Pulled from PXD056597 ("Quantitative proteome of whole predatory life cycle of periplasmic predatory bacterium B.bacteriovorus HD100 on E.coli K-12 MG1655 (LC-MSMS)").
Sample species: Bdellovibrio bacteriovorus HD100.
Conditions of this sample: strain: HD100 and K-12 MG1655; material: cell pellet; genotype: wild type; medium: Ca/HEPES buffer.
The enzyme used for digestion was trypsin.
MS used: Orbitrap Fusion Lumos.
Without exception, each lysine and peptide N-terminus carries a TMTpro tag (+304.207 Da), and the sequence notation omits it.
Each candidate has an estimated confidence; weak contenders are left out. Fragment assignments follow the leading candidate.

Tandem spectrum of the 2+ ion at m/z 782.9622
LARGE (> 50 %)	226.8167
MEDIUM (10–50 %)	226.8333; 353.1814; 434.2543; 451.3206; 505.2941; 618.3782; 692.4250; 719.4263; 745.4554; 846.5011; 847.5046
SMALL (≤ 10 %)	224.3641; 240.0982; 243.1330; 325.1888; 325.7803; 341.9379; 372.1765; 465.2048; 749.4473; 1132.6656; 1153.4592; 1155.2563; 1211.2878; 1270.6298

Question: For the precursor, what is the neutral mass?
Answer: In daltons, 1563.910, from (m/z − 1.00728) × 2.

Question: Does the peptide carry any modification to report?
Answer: No, none to report.

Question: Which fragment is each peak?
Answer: 353.1814 [TPGP internal] | 434.2543 [b1+] | 451.3206 [y1+] | 505.2941 [b2+] | 618.3782 [b3+] | 692.4250 [y4+] | 719.4263 [b4+] | 749.4473 [y5+] | 846.5011 [y6+]

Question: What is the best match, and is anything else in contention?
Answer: EALTPGPGSK
Estimated confidence: 0.99

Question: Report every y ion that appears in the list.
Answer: y1, y4, y5 and y6.